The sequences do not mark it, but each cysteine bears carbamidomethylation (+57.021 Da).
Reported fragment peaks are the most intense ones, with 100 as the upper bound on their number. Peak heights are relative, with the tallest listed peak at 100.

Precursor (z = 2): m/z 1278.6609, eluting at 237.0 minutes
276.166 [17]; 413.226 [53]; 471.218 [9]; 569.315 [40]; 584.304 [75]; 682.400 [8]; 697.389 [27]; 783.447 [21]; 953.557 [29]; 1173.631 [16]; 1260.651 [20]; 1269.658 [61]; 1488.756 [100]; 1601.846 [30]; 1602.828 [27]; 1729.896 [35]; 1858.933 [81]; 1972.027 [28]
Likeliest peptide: NLDQLIEQINNSGYGLTLGVHTR selected as M+1
Confidence: fairly confident
Modifications: none; Monoisotopic mass: 2554.3140 Da; Bond coverage: 13 of 22; Observed mass: 2555.307 Da (M+1 peak); Residues whose order the peaks leave open: N1-Q4, N10-S12, G13-Y14, G15-L16, G19-V20, T22-R23
Identified fragments: y2 (276.166), y3 (413.226), b4 (471.218), y5 (569.315), b5 (584.304), y6 (682.400), b6 (697.389), y7 (783.447), y9 (953.557), y11 (1173.631), parent-NH3^2 (1269.658), y14 (1488.756), y15 (1601.846), y16 (1729.896), y17 (1858.933), y18 (1972.027)

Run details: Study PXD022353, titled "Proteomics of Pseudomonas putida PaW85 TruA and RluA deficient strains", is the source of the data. Source organism: Pseudomonas putida KT2440. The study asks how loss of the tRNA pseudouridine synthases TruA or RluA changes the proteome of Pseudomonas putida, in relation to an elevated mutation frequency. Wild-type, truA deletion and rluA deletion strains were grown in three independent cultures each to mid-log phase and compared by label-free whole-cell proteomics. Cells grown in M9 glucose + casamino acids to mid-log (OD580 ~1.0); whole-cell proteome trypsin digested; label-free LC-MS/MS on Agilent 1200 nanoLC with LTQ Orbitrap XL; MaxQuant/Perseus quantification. Sample conditions: strain: PaW85 (KT2440 isogenic); material: whole cells; genotype: rluA deletion; medium: M9 glucose + casamino acids; time: mid-log phase. Proteins were proteolysed with trypsin. Mass spectrometer used: LTQ Orbitrap XL.